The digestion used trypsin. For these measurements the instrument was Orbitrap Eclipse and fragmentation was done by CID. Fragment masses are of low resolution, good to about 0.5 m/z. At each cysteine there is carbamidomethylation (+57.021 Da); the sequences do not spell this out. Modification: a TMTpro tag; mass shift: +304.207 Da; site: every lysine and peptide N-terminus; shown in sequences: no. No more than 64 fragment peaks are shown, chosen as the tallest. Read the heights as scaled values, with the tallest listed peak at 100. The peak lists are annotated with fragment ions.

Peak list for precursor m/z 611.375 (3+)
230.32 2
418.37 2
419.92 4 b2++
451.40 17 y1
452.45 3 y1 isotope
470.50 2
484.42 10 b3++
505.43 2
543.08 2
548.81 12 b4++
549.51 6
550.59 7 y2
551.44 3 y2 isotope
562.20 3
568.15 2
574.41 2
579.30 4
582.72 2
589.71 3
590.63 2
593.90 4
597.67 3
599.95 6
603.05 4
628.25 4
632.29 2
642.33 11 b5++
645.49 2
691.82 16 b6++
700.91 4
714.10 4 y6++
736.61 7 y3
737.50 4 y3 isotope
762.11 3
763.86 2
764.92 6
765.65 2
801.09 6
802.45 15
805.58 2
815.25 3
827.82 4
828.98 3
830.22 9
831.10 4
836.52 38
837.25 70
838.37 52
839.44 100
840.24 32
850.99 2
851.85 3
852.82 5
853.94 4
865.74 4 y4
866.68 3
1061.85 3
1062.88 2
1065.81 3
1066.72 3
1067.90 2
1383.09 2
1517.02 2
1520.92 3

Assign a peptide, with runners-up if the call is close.
TKEEWVK - 0.98

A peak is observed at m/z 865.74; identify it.
m/z 865.74 corresponds to y4, i.e. the last 4 residues (EWVK), charge 1+.